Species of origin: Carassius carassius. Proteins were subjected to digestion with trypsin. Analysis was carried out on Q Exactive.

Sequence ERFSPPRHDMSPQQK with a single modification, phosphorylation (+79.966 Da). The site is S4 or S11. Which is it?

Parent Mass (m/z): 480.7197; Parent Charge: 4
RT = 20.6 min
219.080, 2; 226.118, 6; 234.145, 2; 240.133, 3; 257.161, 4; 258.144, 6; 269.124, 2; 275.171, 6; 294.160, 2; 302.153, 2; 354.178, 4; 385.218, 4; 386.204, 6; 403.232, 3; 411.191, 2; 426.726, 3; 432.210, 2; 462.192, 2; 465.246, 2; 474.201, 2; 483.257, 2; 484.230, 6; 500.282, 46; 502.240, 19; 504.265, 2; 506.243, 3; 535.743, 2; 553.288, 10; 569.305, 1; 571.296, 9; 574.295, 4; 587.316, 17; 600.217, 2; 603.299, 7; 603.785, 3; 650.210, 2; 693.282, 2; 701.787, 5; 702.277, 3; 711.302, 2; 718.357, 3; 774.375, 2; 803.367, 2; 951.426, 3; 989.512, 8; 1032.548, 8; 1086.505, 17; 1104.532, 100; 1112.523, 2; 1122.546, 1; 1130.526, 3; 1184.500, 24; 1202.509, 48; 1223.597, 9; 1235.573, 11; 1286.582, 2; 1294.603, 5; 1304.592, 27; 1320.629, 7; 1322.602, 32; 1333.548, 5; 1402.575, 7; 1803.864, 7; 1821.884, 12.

There is a fit between y5 at 587.316, b9 at 1202.509 and y10 at 1223.597 and S4, and none between y5 at 587.316, b9 at 1202.509 and y10 at 1223.597 and S11. S4 is the site: ERFS(+79.97)PPRHDMSPQQK.

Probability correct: 0.99
Annotated peaks: internal-MS 219.080 | internal-PQ 226.118 | y2-H2O 257.161 | y2-NH3 258.144 | b2-NH3 269.124 | y2 275.171 | y5++ 294.160 | internal-PQQ 354.178 | y3-H2O 385.218 | y3-NH3 386.204 | y3 403.232 | b7-H3PO4++ 426.726 | b11+++ 474.201 | y4-NH3 483.257 | y4 500.282 | b4-H3PO4 502.240 | internal-PRHD 506.243 | y5-H2O 569.305 | y5 587.316 | b4 600.217 | y10-H2O++ 603.299 | y10-NH3++ 603.785 | b11-H2O++ 701.787 | b11-NH3++ 702.277 | y6 718.357 | b8-H3PO4 989.512 | b9-H3PO4 1104.532 | b9-H2O 1184.500 | b9 1202.509 | y10 1223.597 | b10-H3PO4 1235.573 | y11 1320.629 | b11-H3PO4 1322.602 | b10 1333.548 | b11-H2O 1402.575